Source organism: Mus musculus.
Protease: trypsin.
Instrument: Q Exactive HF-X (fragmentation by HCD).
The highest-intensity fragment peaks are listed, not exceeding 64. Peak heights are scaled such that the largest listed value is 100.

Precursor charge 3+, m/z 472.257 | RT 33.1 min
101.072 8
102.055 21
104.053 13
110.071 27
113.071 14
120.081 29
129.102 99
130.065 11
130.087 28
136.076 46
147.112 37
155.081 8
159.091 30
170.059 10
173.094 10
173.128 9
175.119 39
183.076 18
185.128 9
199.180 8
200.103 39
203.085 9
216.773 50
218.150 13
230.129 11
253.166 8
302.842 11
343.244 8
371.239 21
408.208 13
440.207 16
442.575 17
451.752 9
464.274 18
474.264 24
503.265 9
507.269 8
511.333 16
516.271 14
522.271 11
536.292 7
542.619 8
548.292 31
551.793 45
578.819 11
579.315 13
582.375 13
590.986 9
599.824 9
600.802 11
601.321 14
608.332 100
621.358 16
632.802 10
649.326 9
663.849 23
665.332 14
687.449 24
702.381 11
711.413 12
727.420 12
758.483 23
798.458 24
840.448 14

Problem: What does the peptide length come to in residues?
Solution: Number of residues: 12.

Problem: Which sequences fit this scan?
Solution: AQLAETVSRHFR
Certainty: 99%

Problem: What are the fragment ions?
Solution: y10(2+) at 608.332, y9(2+) at 551.793, y1 at 175.119, b2 at 200.103, F immonium at 120.081, H immonium at 110.071, y11-NH3(2+) at 663.849, E immonium at 102.055, b2-NH3 at 183.076, y8(2+) at 516.271, y5 at 702.381, y3(2+) at 230.129, y10-NH3(2+) at 599.824, y7(2+) at 451.752, Q immonium at 101.072, y8-H2O(2+) at 507.269

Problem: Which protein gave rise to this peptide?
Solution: Histone deacetylase complex subunit SAP30L (Sap30l, Q5SQF8), residues 136 to 147.